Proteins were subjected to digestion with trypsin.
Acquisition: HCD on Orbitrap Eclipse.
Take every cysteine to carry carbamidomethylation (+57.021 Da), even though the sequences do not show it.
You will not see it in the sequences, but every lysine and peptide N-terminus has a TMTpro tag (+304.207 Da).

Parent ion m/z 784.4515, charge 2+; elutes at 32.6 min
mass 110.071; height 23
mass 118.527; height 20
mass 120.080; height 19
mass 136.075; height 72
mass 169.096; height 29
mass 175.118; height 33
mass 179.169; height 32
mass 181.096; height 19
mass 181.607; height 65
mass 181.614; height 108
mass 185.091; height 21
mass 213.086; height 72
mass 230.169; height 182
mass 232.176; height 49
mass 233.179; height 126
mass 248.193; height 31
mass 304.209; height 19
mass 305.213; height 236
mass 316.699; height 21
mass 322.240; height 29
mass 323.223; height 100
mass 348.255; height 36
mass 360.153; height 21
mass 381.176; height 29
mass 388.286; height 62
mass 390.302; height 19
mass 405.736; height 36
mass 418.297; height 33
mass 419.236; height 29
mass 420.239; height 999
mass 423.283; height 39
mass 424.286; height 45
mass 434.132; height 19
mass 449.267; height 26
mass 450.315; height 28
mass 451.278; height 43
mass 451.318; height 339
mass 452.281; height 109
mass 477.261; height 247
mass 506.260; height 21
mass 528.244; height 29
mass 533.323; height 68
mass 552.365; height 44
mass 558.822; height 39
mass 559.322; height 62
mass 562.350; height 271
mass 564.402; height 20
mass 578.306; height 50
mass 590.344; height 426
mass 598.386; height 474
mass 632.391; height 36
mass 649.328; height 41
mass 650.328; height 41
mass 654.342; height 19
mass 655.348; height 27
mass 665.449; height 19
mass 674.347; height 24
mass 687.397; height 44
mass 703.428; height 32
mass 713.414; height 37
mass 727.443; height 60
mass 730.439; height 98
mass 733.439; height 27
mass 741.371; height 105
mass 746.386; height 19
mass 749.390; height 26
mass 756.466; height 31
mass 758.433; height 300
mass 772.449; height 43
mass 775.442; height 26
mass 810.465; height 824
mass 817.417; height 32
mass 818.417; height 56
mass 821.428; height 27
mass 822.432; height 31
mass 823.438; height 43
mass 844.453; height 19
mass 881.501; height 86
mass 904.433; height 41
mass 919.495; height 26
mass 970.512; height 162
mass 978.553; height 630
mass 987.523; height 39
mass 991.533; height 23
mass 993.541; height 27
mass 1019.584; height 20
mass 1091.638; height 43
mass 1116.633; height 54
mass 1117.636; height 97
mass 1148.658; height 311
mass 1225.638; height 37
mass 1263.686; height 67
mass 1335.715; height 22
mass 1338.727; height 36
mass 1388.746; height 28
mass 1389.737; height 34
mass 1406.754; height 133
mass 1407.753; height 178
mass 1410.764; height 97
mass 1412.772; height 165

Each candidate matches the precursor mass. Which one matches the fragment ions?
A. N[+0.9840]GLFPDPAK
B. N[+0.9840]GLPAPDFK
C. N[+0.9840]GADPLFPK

B, N[+0.9840]GLPAPDFK. b and y ions matched to peaks: 7 for A, 15 for B and 5 for C.

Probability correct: 0.99
Peak assignments: 420.239 = b1, 810.465 = y4, 978.553 = y6, 598.386 = y2, 590.344 = b3, 451.318 = y1, 1148.658 = y8, 758.433 = b5, 562.350 = a3, 477.261 = b2, 305.213 = whole tag, 970.512 = b7, 730.439 = a5, 881.501 = y5, 213.086 = internal PD, 687.397 = b4, 1091.638 = y7, 713.414 = y3, 405.736 = y4²⁺, 169.096 = internal PA, 528.244 = internal PAPDF, 381.176 = internal PAPD, 449.267 = a2, 775.442 = parent-H2O²⁺, 360.153 = internal PDF, 185.091 = internal PD-CO, 120.080 = immonium F